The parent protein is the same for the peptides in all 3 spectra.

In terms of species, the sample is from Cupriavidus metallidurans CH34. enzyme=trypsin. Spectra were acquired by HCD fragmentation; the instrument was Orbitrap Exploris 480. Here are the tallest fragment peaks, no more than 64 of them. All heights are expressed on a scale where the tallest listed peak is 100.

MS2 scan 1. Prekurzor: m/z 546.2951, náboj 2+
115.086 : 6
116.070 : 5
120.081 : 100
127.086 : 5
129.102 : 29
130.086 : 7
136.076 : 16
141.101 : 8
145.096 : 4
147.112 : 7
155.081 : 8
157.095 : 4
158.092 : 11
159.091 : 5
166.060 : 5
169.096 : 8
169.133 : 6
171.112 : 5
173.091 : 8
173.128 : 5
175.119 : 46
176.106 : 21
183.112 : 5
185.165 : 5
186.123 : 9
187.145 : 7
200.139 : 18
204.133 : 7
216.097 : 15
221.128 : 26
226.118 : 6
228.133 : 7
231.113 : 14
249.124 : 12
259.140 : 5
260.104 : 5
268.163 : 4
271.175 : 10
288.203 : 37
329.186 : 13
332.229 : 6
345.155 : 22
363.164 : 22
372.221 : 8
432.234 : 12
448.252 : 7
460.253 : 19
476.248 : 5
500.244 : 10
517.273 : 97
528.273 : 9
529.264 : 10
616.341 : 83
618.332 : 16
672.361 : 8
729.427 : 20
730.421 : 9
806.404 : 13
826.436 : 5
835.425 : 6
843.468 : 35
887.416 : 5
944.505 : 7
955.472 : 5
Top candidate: FTNLVGPSTR
Chance of being right: 99%
Lower-ranked matches: none
Annotated peaks:
115.086 : 6 = unassigned
116.070 : 5 = unassigned
120.081 : 100 = Imm-F
127.086 : 5 = GP-CO internal
129.102 : 29 = VG-CO internal
130.086 : 7 = unassigned
136.076 : 16 = unassigned
141.101 : 8 = unassigned
145.096 : 4 = unassigned
147.112 : 7 = unassigned
155.081 : 8 = GP internal
157.095 : 4 = VG internal
158.092 : 11 = y1-NH3
159.091 : 5 = unassigned
166.060 : 5 = unassigned
169.096 : 8 = unassigned
169.133 : 6 = unassigned
171.112 : 5 = unassigned
173.091 : 8 = unassigned
173.128 : 5 = unassigned
175.119 : 46 = y1
176.106 : 21 = unassigned
183.112 : 5 = unassigned
185.165 : 5 = unassigned
186.123 : 9 = unassigned
187.145 : 7 = unassigned
200.139 : 18 = NL-CO internal
204.133 : 7 = unassigned
216.097 : 15 = TN internal
221.128 : 26 = a2
226.118 : 6 = unassigned
228.133 : 7 = NL internal
231.113 : 14 = b2-H2O
249.124 : 12 = b2
259.140 : 5 = y5++
260.104 : 5 = unassigned
268.163 : 4 = unassigned
271.175 : 10 = unassigned
288.203 : 37 = unassigned
329.186 : 13 = unassigned
332.229 : 6 = unassigned
345.155 : 22 = b3-H2O
363.164 : 22 = b3
372.221 : 8 = unassigned
432.234 : 12 = unassigned
448.252 : 7 = a4
460.253 : 19 = y4
476.248 : 5 = b4
500.244 : 10 = y5-NH3
517.273 : 97 = y5
528.273 : 9 = unassigned
529.264 : 10 = unassigned
616.341 : 83 = y6
618.332 : 16 = unassigned
672.361 : 8 = unassigned
729.427 : 20 = y7
730.421 : 9 = unassigned
806.404 : 13 = unassigned
826.436 : 5 = y8-NH3
835.425 : 6 = unassigned
843.468 : 35 = y8
887.416 : 5 = unassigned
944.505 : 7 = y9
955.472 : 5 = unassigned

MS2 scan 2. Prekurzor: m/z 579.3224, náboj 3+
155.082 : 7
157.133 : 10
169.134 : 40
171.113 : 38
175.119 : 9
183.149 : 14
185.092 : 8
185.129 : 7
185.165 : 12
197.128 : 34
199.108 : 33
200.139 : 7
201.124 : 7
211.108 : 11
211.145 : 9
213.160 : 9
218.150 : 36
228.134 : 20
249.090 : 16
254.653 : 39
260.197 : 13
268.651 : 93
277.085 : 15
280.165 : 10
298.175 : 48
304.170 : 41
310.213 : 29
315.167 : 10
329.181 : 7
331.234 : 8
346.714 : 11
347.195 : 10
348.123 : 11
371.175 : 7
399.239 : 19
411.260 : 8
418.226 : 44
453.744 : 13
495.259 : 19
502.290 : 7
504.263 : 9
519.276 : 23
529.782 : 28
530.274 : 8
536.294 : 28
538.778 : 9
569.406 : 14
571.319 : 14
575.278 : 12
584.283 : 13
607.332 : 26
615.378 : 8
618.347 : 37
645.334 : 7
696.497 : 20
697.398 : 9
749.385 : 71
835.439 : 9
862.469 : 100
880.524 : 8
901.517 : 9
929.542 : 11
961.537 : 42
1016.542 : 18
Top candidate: RELHAIDATC[+57.0215]PLVIK
Chance of being right: 99%
Lower-ranked matches: none
Annotated peaks:
155.082 : 7 = unassigned
157.133 : 10 = unassigned
169.134 : 40 = unassigned
171.113 : 38 = unassigned
175.119 : 9 = unassigned
183.149 : 14 = unassigned
185.092 : 8 = unassigned
185.129 : 7 = unassigned
185.165 : 12 = unassigned
197.128 : 34 = unassigned
199.108 : 33 = unassigned
200.139 : 7 = unassigned
201.124 : 7 = unassigned
211.108 : 11 = unassigned
211.145 : 9 = unassigned
213.160 : 9 = unassigned
218.150 : 36 = unassigned
228.134 : 20 = unassigned
249.090 : 16 = unassigned
254.653 : 39 = unassigned
260.197 : 13 = y2
268.651 : 93 = b4++
277.085 : 15 = unassigned
280.165 : 10 = unassigned
298.175 : 48 = unassigned
304.170 : 41 = b5++
310.213 : 29 = PLV internal
315.167 : 10 = unassigned
329.181 : 7 = unassigned
331.234 : 8 = unassigned
346.714 : 11 = unassigned
347.195 : 10 = unassigned
348.123 : 11 = unassigned
371.175 : 7 = C[+57.0215]PL internal
399.239 : 19 = b3
411.260 : 8 = unassigned
418.226 : 44 = b7++
453.744 : 13 = b8++
495.259 : 19 = b9-H2O++
502.290 : 7 = unassigned
504.263 : 9 = b9++
519.276 : 23 = unassigned
529.782 : 28 = unassigned
530.274 : 8 = unassigned
536.294 : 28 = b4
538.778 : 9 = unassigned
569.406 : 14 = y5
571.319 : 14 = unassigned
575.278 : 12 = b10-H2O++
584.283 : 13 = b10++
607.332 : 26 = b5
615.378 : 8 = unassigned
618.347 : 37 = unassigned
645.334 : 7 = unassigned
696.497 : 20 = unassigned
697.398 : 9 = unassigned
749.385 : 71 = unassigned
835.439 : 9 = b7
862.469 : 100 = unassigned
880.524 : 8 = unassigned
901.517 : 9 = y8
929.542 : 11 = unassigned
961.537 : 42 = unassigned
1016.542 : 18 = y9
Looks chimeric with: TPVLMVTAEAK, 2+, precursor 580.32. Ions: 199.108 b2 | 218.150 y2 | 298.175 b3 | 347.195 y3 | 411.260 b4 | 519.276 y5 | 618.347 y6 | 749.385 y7 | 862.469 y8 | 961.537 y9

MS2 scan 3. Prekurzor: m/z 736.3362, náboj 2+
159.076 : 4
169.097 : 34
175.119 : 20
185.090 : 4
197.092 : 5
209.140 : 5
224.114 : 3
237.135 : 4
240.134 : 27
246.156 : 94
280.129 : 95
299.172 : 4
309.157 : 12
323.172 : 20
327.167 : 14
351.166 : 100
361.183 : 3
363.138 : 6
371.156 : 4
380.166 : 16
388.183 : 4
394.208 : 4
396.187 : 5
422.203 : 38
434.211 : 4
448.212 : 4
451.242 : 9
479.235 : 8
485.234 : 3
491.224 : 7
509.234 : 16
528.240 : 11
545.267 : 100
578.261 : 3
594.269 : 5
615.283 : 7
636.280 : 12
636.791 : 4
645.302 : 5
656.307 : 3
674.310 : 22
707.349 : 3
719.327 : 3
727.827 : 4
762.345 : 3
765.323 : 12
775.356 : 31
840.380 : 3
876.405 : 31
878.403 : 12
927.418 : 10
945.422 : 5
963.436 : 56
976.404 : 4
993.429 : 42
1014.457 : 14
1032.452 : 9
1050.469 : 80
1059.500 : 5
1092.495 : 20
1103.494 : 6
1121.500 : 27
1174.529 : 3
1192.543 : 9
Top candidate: [-17.0265]-QAPAASSTTEPSDAR
Chance of being right: 99%
Lower-ranked matches: none
Annotated peaks:
159.076 : 4 = AS internal
169.097 : 34 = AP internal
175.119 : 20 = y1
185.090 : 4 = PS internal
197.092 : 5 = unassigned
209.140 : 5 = unassigned
224.114 : 3 = unassigned
237.135 : 4 = unassigned
240.134 : 27 = APA internal
246.156 : 94 = y2
280.129 : 95 = b3
299.172 : 4 = unassigned
309.157 : 12 = unassigned
323.172 : 20 = a4
327.167 : 14 = PAAS internal
351.166 : 100 = b4
361.183 : 3 = y3
363.138 : 6 = unassigned
371.156 : 4 = PSDA internal
380.166 : 16 = unassigned
388.183 : 4 = y7++
394.208 : 4 = a5
396.187 : 5 = unassigned
422.203 : 38 = b5
434.211 : 4 = unassigned
448.212 : 4 = y4
451.242 : 9 = unassigned
479.235 : 8 = unassigned
485.234 : 3 = unassigned
491.224 : 7 = b6-H2O
509.234 : 16 = b6
528.240 : 11 = y5-NH3
545.267 : 100 = y5
578.261 : 3 = b7-H2O
594.269 : 5 = unassigned
615.283 : 7 = unassigned
636.280 : 12 = unassigned
636.791 : 4 = y13-NH3++
645.302 : 5 = y13++
656.307 : 3 = unassigned
674.310 : 22 = y6
707.349 : 3 = unassigned
719.327 : 3 = unassigned
727.827 : 4 = p-NH3++
762.345 : 3 = unassigned
765.323 : 12 = unassigned
775.356 : 31 = y7
840.380 : 3 = unassigned
876.405 : 31 = y8
878.403 : 12 = unassigned
927.418 : 10 = unassigned
945.422 : 5 = y9-H2O
963.436 : 56 = y9
976.404 : 4 = unassigned
993.429 : 42 = unassigned
1014.457 : 14 = unassigned
1032.452 : 9 = y10-H2O
1050.469 : 80 = y10
1059.500 : 5 = unassigned
1092.495 : 20 = unassigned
1103.494 : 6 = y11-H2O
1121.500 : 27 = y11
1174.529 : 3 = y12-H2O
1192.543 : 9 = y12

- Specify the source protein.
  4-hydroxy-3-methylbut-2-enyl diphosphate reductase (ispH, Q1LFP0).

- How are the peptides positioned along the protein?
  RELHAIDATCPLVIK (87-101), FTNLVGPSTR (182-191), QAPAASSTTEPSDAR (310-324).

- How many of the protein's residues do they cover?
  40 of the 332 residues, or 12%.